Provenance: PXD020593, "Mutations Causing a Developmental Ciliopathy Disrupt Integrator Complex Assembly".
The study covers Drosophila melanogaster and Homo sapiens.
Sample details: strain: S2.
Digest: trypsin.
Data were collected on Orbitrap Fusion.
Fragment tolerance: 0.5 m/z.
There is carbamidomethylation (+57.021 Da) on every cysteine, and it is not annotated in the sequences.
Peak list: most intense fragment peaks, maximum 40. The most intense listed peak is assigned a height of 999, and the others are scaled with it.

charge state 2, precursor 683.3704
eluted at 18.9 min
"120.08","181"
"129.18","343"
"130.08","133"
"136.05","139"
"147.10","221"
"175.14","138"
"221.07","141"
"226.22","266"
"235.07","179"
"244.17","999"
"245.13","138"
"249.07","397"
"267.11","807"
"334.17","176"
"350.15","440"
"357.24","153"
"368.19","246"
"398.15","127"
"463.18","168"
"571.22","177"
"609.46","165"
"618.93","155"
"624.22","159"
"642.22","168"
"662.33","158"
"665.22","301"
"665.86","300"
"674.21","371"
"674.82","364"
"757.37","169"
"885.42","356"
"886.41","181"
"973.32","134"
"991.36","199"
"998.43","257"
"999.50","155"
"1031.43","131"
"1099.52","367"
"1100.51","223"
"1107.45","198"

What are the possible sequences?
- EHTIQADLTLPK | very strong, 99%

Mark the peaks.
147.10 y1, 244.17 y2, 357.24 y3, 571.22 y5, 757.37 y7, 885.42 y8, 998.43 y9, 1099.52 y10, 618.93 y11++, 267.11 b2, 368.19 b3, 609.46 b5, 398.15 b7++, 129.18 y1-H2O, 226.22 y2-H2O, 249.07 b2-H2O, 350.15 b3-H2O, 463.18 b4-H2O, 662.33 b6-H2O, 991.36 b9-H2O, 674.21 parent-H2O++, 886.41 y8 13C, 999.50 y9 13C, 1100.51 y10 13C

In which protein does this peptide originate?
GM15303p (Polr1G, Q9V493, Drosophila melanogaster), residues 134 to 145.

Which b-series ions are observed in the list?
b2, b3, b5 and b7.